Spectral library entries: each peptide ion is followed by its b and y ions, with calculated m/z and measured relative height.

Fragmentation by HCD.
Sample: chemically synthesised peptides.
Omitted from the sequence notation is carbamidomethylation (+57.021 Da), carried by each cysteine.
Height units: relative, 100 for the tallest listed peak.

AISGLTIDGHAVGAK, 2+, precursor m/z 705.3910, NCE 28
147.1128/9% y1
185.1284/31% b2
218.1499/4% y2
272.1605/9% b3
275.1714/24% y3
329.1819/38% b4
374.2398/12% y4
377.6957/1% y8^2
434.2378/3% y9^2
442.2660/14% b5
445.2769/10% y5
484.7616/17% y10^2
541.3036/9% y11^2
543.3137/10% b6
569.8144/20% y12^2
582.3358/5% y6
613.3304/97% y13^2
632.3383/1% b14^2
639.3573/34% y7
656.3978/2% b7
669.8724/6% y14^2
754.3842/59% y8
771.4247/3% b8
867.4683/49% y9
965.5051/5% b10
968.5160/100% y10
1036.5422/7% b11
1081.6000/12% y11
1135.6106/11% b12
1138.6215/16% y12
1192.6321/2% b13
1225.6536/54% y13
1263.6692/4% b14

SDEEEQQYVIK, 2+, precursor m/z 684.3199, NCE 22
147.1128/92% y1
203.0663/65% b2
260.1969/100% y2
332.1089/61% b3
359.2653/49% y3
389.7265/2% y6^2
454.2478/3% y7^2
461.1514/47% b4
518.7691/4% y8^2
522.3286/60% y4
583.2904/44% y9^2
590.1940/33% b5
640.8039/7% y10^2
650.3872/50% y5
718.2526/18% b6
778.4457/67% y6
846.3112/20% b7
907.4883/79% y7
1009.3745/21% b8
1036.5310/55% y8
1108.4429/31% b9
1165.5735/20% y9
1221.5270/24% b10
1280.6005/1% y10

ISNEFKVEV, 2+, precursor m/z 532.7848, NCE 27
118.0863/31% y1
201.1234/50% b2
247.1288/9% y2
432.7267/12% y7^2
444.2089/7% b4
474.2453/11% b8^2
591.2773/7% b5
621.3607/40% y5
750.4033/21% y6
818.4407/18% b7
864.4462/54% y7
947.4833/28% b8
951.4782/100% y8

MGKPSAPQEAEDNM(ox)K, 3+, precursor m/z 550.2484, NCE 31
147.1128/8% y1
189.0692/1% b2
294.1482/8% y2
317.1642/8% b3
335.1731/33% b7^2
362.1525/6% y6^2
399.2024/25% b8^2
408.1911/21% y3
414.2169/4% b4
463.7237/18% b9^2
501.2490/2% b5
523.2181/29% y4
539.2295/42% y9^2
572.2861/100% b6
652.2607/43% y5
666.7905/17% y12^2
669.3389/13% b7
723.2978/61% y6
730.8380/3% y13^2
759.3486/20% y14^2
797.3975/21% b8
852.3404/51% y7
926.4400/10% b9
980.3989/7% y8
1077.4517/10% y9

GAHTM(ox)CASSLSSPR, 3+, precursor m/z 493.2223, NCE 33
129.0659/3% b2
175.1190/5% y1
257.6076/2% b5^2
266.1248/17% b3
272.1717/9% y2
280.1635/3% y5^2
337.6229/10% b6^2
359.2037/17% y3
367.1725/3% b4
373.1414/10% b7^2
416.6575/4% b8^2
446.2358/100% y4
460.1735/1% b9^2
514.2078/9% b5
559.3198/31% y5
646.3519/40% y6
674.2385/11% b6
733.3839/44% y7
745.2756/9% b7
804.4210/2% y8
832.3076/4% b8
919.3397/7% b9
1032.4237/1% b10

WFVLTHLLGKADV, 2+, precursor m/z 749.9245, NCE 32
118.0863/5% y1
233.1132/16% y2
334.1550/100% b2
426.7505/6% y8^2
432.2453/8% y4
433.2234/43% b3
489.2667/30% y5
533.8164/8% y10^2
546.3075/6% b4
583.3506/15% y11^2
598.3530/10% b10^2
602.3508/23% y6
633.8715/10% b11^2
647.3552/5% b5
656.8848/9% y12^2
691.3850/22% b12^2
715.4349/17% y7
784.4141/6% b6
852.4938/31% y8
897.4981/15% b7
953.5414/34% y9
1010.5822/12% b8
1066.6255/31% y10
1067.6036/18% b9
1165.6940/25% y11
1195.6986/6% b10
1312.7623/8% y12

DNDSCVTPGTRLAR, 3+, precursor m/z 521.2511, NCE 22
175.1190/1% y1
230.0771/29% b2
337.2088/1% y6^2
345.1041/19% b3
385.7352/32% y7^2
432.1361/10% b4
436.2591/62% y8^2
485.7932/66% y9^2
565.8086/83% y10^2
592.1667/3% b5
609.3246/94% y11^2
666.8381/100% y12^2
691.2352/2% b6
723.8596/1% y13^2
792.2828/1% b7

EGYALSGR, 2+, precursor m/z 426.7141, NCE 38
175.1190/56% y1
187.0713/14% b2
232.1404/16% y2
319.1725/100% y3
350.1347/7% b3
432.2565/93% y4
503.2936/86% y5
666.3569/14% y6
723.3784/18% y7

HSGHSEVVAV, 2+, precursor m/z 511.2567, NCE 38
118.0863/13% y1
189.1234/19% y2
225.0982/4% b2
253.6089/15% b5^2
282.1197/5% b3
318.1302/100% b6^2
367.6645/46% b7^2
417.1987/1% b8^2
419.1786/12% b4
506.2106/6% b5
635.2532/39% b6
734.3217/27% b7
833.3900/4% b8

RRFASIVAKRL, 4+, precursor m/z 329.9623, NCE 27
132.1019/3% y1
157.1084/3% b2^2
208.6526/1% y3^2
230.6426/2% b3^2
244.1712/8% y4^2
266.1612/4% b4^2
288.2030/9% y2
293.7054/5% y5^2
309.6772/63% b5^2
366.2192/97% b6^2
393.7634/3% y7^2
415.7534/29% b7^2
416.2980/32% y3
451.2720/2% b8^2
487.3351/100% y4
586.4035/14% y5
618.3470/3% b5
731.4311/4% b6

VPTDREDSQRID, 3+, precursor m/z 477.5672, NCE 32
134.0448/1% y1
197.1284/1% b2
247.1288/1% y2
403.2299/1% y3
509.7492/13% y8^2
531.2885/1% y4
567.2627/15% y9^2
617.7866/100% y10^2
666.3129/95% y11^2
733.3475/2% y6
862.3901/2% y7

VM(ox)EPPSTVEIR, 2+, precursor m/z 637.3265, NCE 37
175.1190/12% y1
247.1111/30% b2
288.2030/20% y2
376.1537/8% b3
401.2269/16% y7^2
417.2456/5% y3
449.7533/38% y8^2
516.3140/5% y4
617.3617/8% y5
704.3937/16% y6
801.4465/48% y7
898.4993/100% y8
1027.5419/27% y9

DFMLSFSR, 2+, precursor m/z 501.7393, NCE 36
175.1190/45% y1
263.1026/87% b2
409.2194/18% y3
496.2514/97% y4
609.3355/100% y5
740.3760/87% y6